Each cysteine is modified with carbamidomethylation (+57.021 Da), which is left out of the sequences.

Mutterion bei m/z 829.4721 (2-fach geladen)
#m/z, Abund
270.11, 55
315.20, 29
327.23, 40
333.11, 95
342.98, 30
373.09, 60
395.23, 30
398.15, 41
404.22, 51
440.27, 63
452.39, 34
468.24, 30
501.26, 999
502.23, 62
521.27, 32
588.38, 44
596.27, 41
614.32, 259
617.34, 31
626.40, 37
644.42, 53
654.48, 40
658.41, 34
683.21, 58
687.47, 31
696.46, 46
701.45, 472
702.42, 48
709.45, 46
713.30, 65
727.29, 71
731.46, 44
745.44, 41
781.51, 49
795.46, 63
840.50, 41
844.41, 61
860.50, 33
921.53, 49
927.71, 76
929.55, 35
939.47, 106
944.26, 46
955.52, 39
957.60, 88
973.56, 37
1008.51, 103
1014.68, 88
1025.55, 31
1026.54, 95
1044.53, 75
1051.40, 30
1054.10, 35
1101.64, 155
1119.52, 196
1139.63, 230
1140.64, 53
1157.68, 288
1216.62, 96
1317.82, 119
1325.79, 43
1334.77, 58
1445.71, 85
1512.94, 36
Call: VLGATDSSLLSLPAWK (confidence 99%)
Formula: C76H124N18O23; Theoretical neutral mass: 1656.9087 Da; Cleavages seen: 13 of 15; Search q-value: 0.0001; Stretches of unproven order: V1-L2, W15-K16
Peak assignments:
* 501.26 = y4
* 701.45 = y6
* 1157.68 = b12
* 614.32 = y5
* 1139.63 = b12-H2O
* 1101.64 = y10
* 1317.82 = y12
* 939.47 = b10-H2O
* 1216.62 = y11
* 333.11 = y2
* 1026.54 = b11-H2O
* 1014.68 = y9
* 957.60 = b10
* 1445.71 = y14
* 927.71 = y8
* 1044.53 = b11
* 713.30 = b8-H2O
* 502.23 = y4+i
* 844.41 = b9
* 270.11 = b3
* 644.42 = b7
* 1140.64 = b12-H2O+i
* 404.22 = y3
* 702.42 = y6+i
* 731.46 = b8
* 1325.79 = b14
* 596.27 = y5-H2O
* 626.40 = b7-H2O
* 929.55 = a10
* 315.20 = y2-H2O

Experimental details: Taxonomy: Leishmania donovani. Recorded for this sample: strain: HU3; material: promastigote cells; time: mid-logarithmic growth phase; medium: RPMI with 10% fetal bovine serum and hemin. Protein cleavage by trypsin. Data acquired on LTQ Orbitrap Velos. Fragment tolerance: 0.5 m/z.